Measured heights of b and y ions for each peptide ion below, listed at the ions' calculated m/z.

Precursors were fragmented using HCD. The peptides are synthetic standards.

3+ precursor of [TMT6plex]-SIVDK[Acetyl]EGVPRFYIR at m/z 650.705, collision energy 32
175.119 : 0.39 y1, 288.203 : 0.01 y2, 317.202 : 0.05 b1,
407.747 : 0.08 b5++, 426.248 : 0.05 y6++, 430.286 : 0.08 b2,
451.266 : 0.02 y3, 472.269 : 0.03 b6++, 475.782 : 0.02 y7++,
500.779 : 0.06 b7++, 504.293 : 0.50 y8++, 529.355 : 0.11 b3,
598.335 : 0.04 y4, 644.382 : 0.56 b4, 653.867 : 1.00 y10++,
676.890 : 0.04 b10++, 711.380 : 0.03 y11++, 750.425 : 0.05 b11++,
760.915 : 0.04 y12++, 814.487 : 0.08 b5, 817.457 : 0.07 y13++,
831.956 : 0.20 b12++, 851.489 : 0.02 y6, 888.498 : 0.24 b13++,
943.530 : 0.13 b6, 1000.551 : 0.09 b7, 1099.620 : 0.04 b8

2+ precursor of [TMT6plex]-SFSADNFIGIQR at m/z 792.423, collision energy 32
175.119 : 0.36 y1, 303.178 : 0.06 y2, 317.202 : 0.31 b1,
416.262 : 0.02 y3, 464.271 : 0.29 b2, 473.283 : 0.16 y4,
551.303 : 0.15 b3, 586.367 : 0.08 y5, 622.340 : 0.09 b4,
733.436 : 0.08 y6, 737.367 : 0.84 b5, 847.478 : 1.00 y7,
851.410 : 0.32 b6, 962.505 : 0.12 y8, 998.478 : 0.38 b7,
1033.542 : 0.13 y9, 1111.562 : 0.25 b8, 1120.575 : 0.25 y10,
1168.584 : 0.28 b9, 1267.643 : 0.26 y11, 1281.668 : 0.15 b10,
1409.726 : 0.16 b11

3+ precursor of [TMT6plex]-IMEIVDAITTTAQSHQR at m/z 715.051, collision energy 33
175.119 : 0.07 y1, 303.178 : 0.12 y2, 343.254 : 0.04 b1,
363.686 : 0.05 y6++, 414.210 : 0.11 y7++, 440.236 : 0.11 y3,
464.733 : 0.15 y8++, 474.295 : 0.04 b2, 515.257 : 0.26 y9++,
527.268 : 0.23 y4, 571.799 : 0.06 y10++, 603.337 : 0.33 b3,
607.318 : 0.04 y11++, 655.327 : 0.32 y5, 664.831 : 0.03 y12++,
716.421 : 0.75 b4, 726.364 : 0.42 y6, 815.490 : 0.20 b5,
827.412 : 0.51 y7, 920.987 : 0.01 b15++, 928.460 : 0.58 y8,
930.517 : 0.62 b6, 985.017 : 0.02 b16++, 1001.554 : 1.00 b7,
1029.507 : 0.98 y9, 1114.638 : 0.22 b8, 1142.591 : 0.13 y10,
1213.628 : 0.04 y11, 1215.686 : 0.05 b9, 1328.655 : 0.07 y12

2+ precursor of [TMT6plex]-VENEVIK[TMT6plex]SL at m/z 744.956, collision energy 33
329.239 : 0.67 b1, 458.281 : 0.48 b2, 572.324 : 0.16 b3,
576.392 : 0.47 y3, 635.892 : 1.00 b7++, 679.408 : 0.50 b8++,
689.476 : 0.33 y4, 701.367 : 0.45 b4, 788.544 : 0.21 y5,
800.435 : 0.42 b5, 913.519 : 0.27 b6, 917.587 : 0.10 y6,
1031.630 : 0.23 y7, 1160.672 : 0.33 y8

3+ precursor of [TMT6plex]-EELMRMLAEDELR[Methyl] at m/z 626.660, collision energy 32
189.135 : 0.39 y1, 302.219 : 0.91 y2, 359.213 : 0.07 b1,
431.261 : 0.40 y3, 444.744 : 0.21 b5++, 488.255 : 0.15 b2,
510.264 : 0.04 b6++, 546.288 : 0.11 y4, 566.806 : 0.06 b7++,
573.800 : 0.02 y9++, 601.339 : 0.17 b3, 602.325 : 0.15 b8++,
639.321 : 0.02 y10++, 666.846 : 0.14 b9++, 675.331 : 0.14 y5,
695.863 : 0.15 y11++, 724.360 : 0.83 b10++, 732.380 : 0.05 b4,
746.368 : 0.21 y6, 760.384 : 0.08 y12++, 788.881 : 1.00 b11++,
845.423 : 0.21 b12++, 859.452 : 0.10 y7, 990.492 : 0.12 y8